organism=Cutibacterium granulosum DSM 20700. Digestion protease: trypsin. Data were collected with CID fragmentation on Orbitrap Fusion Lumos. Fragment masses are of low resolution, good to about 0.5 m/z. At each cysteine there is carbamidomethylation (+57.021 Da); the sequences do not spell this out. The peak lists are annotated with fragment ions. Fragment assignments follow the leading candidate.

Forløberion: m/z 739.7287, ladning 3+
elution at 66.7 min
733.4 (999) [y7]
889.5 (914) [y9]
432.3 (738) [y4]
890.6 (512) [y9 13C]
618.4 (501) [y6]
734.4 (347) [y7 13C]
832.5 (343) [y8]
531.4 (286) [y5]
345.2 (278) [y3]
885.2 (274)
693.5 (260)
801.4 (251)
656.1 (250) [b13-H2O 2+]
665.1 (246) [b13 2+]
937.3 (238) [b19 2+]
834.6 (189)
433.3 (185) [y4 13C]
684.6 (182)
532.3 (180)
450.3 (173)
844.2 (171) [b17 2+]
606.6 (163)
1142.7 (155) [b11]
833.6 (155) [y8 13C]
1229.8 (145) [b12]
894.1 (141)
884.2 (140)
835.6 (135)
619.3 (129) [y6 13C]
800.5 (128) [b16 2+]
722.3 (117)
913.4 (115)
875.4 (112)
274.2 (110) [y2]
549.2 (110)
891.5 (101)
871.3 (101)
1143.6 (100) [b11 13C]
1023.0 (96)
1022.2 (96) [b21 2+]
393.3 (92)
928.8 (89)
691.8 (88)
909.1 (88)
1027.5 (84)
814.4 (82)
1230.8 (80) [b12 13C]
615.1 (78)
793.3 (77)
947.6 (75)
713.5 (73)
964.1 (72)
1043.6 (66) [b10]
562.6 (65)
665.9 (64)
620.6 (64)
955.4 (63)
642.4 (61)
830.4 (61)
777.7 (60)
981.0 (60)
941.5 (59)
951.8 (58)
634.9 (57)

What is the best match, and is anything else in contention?
ASVGSFFHLPVSVGVDSVSAVR (high)

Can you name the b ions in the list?
b10, b11, b12, b13, b16, b17, b19 and b21.

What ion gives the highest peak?
The m/z 733.4 peak is y7, meaning the last 7 residues (DSVSAVR), charge 1+.

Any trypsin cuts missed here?
There are none.